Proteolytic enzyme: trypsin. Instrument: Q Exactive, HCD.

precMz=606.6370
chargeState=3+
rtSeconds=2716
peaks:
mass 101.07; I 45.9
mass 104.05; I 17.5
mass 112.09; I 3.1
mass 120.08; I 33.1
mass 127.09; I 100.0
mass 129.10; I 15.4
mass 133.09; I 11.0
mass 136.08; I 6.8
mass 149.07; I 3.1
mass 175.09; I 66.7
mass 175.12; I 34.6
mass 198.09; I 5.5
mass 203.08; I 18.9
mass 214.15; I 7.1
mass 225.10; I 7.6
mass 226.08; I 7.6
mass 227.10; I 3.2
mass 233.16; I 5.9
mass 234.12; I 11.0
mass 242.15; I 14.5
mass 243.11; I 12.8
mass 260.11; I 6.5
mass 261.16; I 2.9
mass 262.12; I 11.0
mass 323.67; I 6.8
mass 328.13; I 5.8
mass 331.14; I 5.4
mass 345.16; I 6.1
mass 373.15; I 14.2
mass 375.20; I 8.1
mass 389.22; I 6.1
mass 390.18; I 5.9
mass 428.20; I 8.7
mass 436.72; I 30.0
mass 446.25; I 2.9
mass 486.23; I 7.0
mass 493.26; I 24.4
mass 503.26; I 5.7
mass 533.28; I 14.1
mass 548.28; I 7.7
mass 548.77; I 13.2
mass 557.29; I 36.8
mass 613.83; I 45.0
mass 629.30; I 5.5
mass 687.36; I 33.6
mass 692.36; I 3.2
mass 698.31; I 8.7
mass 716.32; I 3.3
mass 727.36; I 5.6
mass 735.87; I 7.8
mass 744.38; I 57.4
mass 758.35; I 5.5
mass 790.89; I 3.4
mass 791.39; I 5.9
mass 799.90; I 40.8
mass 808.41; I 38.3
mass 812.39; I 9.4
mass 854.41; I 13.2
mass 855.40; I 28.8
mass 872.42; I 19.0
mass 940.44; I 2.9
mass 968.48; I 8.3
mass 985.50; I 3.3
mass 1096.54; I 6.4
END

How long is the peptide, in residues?
The peptide has 15 residues.

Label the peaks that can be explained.
* 175.12 = y(1) +R
* 446.25 = y(3) +RD
* 323.67 = y(5)(2+) +AE
* 872.42 = y(7) +PE
* 436.72 = y(7)(2+)
* 985.50 = y(8) +L
* 493.26 = y(8)(2+)
* 557.29 = y(9)(2+) +Q
* 613.83 = y(10)(2+) +L
* 687.36 = y(11)(2+) +F
* 744.38 = y(12)(2+) +N
* 808.41 = y(13)(2+) +Q
* 203.08 = b(2) +AM
* 331.14 = b(3) +Q
* 629.30 = y(5)-17
* 758.35 = y(6)-17
* 854.41 = y(7)-18
* 855.40 = y(7)-17
* 428.20 = y(7)-17(2+)
* 968.48 = y(8)-17
* 1096.54 = y(9)-17
* 548.28 = y(9)-18(2+)
* 548.77 = y(9)-17(2+)
* 735.87 = y(12)-17(2+)
* 799.90 = y(13)-17(2+)
* 175.09 = a(2)
* 214.15 = internal LQ-28
* 227.10 = internal PE
* 233.16 = internal FL-28
* 234.12 = internal NF-28
* 242.15 = internal LQ
* 243.11 = internal QN
* 260.11 = internal MQ
* 261.16 = internal FL
* 262.12 = internal NF
* 375.20 = internal NFL
* 389.22 = internal FLQ
* 390.18 = internal QNF
* 486.23 = internal EAER
* 503.26 = internal QNFL
* 698.31 = internal PEAERD
* 101.07 = imm. Q
* 104.05 = imm. M
* 112.09 = imm. R-17
* 120.08 = imm. F

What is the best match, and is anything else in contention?
AMQNFLQLPEAERDR (very high)

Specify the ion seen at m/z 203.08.
The signal at m/z 203.08 is annotated b(2): the first 2 residues (AM), charge 1+.